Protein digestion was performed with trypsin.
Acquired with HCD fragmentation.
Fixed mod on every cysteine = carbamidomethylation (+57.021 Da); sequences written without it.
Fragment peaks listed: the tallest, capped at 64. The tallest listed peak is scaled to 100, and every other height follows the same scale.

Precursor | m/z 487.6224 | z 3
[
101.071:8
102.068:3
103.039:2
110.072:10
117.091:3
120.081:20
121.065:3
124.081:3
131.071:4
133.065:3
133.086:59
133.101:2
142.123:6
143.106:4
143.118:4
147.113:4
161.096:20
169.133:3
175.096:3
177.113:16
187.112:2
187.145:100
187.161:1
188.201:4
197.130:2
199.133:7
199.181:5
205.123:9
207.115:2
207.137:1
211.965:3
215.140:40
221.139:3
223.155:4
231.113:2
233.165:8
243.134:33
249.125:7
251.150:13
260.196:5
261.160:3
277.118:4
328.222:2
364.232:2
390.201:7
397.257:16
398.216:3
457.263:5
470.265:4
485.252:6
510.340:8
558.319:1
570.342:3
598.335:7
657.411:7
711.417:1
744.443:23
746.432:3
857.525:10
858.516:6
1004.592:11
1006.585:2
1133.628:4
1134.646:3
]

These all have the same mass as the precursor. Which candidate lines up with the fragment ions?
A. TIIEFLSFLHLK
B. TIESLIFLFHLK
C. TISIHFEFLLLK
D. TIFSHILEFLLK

A, namely TIIEFLSFLHLK.

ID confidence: 99%
What each peak is:
ion	m/z
H immonium	110.072
F immonium	120.081
y1	147.113
a2	187.145
b2-H2O	197.130
y3²⁺	199.133
b2	215.140
LH-CO internal	223.155
FL-CO internal	233.165
IE internal	243.134
EF-CO internal	249.125
LH internal	251.150
y2	260.196
FL internal	261.160
EF internal	277.118
b3	328.222
LHL internal	364.232
IEF internal	390.201
y3	397.257
FLH internal	398.216
b4	457.263
SFLH internal	485.252
y4	510.340
y9-H2O²⁺	558.319
y5	657.411
y6	744.443
y7	857.525
y8	1004.592
y9	1133.628